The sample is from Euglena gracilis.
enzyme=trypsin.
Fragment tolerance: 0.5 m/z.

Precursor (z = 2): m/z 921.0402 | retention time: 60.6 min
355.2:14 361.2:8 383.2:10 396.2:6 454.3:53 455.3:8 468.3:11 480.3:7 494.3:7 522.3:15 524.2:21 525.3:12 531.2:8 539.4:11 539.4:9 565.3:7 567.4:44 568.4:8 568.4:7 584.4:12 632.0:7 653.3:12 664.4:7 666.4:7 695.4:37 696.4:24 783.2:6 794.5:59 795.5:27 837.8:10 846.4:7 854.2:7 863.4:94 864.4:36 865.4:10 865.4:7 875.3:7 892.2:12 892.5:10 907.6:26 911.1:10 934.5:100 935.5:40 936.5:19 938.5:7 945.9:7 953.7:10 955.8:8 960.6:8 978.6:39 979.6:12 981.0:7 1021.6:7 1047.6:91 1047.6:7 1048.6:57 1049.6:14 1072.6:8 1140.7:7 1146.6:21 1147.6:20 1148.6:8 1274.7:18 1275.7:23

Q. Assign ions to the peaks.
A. y2 +WR at 361.2 | y3 +Y at 524.2 | y4 +E at 653.3 | y6 +PL at 863.4 | y7 +A at 934.5 | y8 +I at 1047.6 | y9 +V at 1146.6 | y10 +Q at 1274.7 | b4 at 383.2 | b5 +A at 454.3 | b6 +L at 567.4 | b7 +Q at 695.4 | b8 +V at 794.5 | b9 +I at 907.6 | b10 +A at 978.6 | y6-NH3 at 846.4 | b10-H2O at 960.6 | a4 at 355.2 | a6 at 539.4 | b5+i at 455.3 | b6+i at 568.4 | b8+i at 795.5 | y6+i at 864.4 | y7+i at 935.5 | b10+i at 979.6

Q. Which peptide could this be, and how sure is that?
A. LGLVALQVIAPLEYWR
Reliability: confident, 99%

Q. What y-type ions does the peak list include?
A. y2, y3, y4, y6, y7, y8, y9 and y10.

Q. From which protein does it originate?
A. Chloroplast light-harvesting complex I protein Lhca1 (A4QPI5), residues 236 to 251; number of other genes with the same peptide: 1.